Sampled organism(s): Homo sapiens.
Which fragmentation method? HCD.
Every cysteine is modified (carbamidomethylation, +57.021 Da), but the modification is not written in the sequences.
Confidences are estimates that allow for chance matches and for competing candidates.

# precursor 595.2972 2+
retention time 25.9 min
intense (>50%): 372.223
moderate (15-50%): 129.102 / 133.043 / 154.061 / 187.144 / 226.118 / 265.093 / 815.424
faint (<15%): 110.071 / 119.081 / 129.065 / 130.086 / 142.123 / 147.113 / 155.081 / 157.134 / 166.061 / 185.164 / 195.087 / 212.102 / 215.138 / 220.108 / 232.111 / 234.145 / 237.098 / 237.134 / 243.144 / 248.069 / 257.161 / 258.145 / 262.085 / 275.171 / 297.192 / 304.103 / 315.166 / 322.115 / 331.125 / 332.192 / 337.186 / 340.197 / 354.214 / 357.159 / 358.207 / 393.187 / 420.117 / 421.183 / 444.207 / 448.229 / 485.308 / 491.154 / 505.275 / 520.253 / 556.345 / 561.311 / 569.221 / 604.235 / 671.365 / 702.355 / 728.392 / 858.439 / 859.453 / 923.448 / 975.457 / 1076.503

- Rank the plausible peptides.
  1. ITCSGDALPKQ | 99%

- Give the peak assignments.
  129.065 is y1-H2O, 133.043 is imm C(cam), 187.144 is a2, 215.138 is b2, 257.161 is y2-H2O, 258.145 is y2-NH3, 275.171 is y2, 331.125 is int. SGDA, 354.214 is y3-H2O, 357.159 is b3-H2O, 372.223 is y3, 420.117 is int. CSGD, 485.308 is y4, 556.345 is y5, 671.365 is y6, 728.392 is y7, 815.424 is y8, 975.457 is y9, 1076.503 is y10

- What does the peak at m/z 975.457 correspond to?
  The peak at m/z 975.457 is y9: the last 9 residues (CSGDALPKQ), charge 1+.

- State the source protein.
  Immunoglobulin lambda variable 3-25 (IGLV3-25, P01717), residues 39 to 49.